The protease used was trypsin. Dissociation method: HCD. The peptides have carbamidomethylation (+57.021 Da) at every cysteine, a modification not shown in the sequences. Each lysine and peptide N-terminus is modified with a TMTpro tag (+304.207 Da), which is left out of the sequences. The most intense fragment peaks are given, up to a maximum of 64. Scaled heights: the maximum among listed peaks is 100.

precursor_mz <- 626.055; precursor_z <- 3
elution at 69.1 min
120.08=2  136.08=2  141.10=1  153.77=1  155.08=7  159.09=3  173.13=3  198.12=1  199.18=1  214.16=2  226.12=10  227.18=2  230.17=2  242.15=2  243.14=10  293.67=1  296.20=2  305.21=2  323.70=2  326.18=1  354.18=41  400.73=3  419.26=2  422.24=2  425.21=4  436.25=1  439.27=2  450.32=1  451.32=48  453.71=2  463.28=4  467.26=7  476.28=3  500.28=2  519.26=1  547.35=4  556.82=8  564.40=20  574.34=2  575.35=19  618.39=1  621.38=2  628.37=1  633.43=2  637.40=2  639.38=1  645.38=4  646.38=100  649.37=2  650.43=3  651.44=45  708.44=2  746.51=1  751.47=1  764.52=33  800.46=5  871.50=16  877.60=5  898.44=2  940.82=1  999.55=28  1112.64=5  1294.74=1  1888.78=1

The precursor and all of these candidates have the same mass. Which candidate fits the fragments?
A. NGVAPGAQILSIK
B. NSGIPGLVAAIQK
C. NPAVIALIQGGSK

A, NGVAPGAQILSIK. How many b and y ions does each candidate match? 13 for A, 2 for B and 2 for C.

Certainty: confident
Ion assignments: 155.08: int PG, 199.18: int IL-CO, 214.16: int QI-CO, 226.12: int APG, 227.18: int IL, 242.15: int QI, 305.21: intact tag, 354.18: int PGAQ, 419.26: b1, 451.32: y1, 467.26: int PGAQI, 476.28: b2, 547.35: a3, 564.40: y2, 575.35: b3, 618.39: a4, 628.37: b4-H2O, 633.43: y3-H2O, 646.38: b4, 651.44: y3, 746.51: y4-H2O, 764.52: y4, 800.46: b6, 871.50: b7, 877.60: y5, 999.55: b8, 1112.64: b9, 1294.74: b11-H2O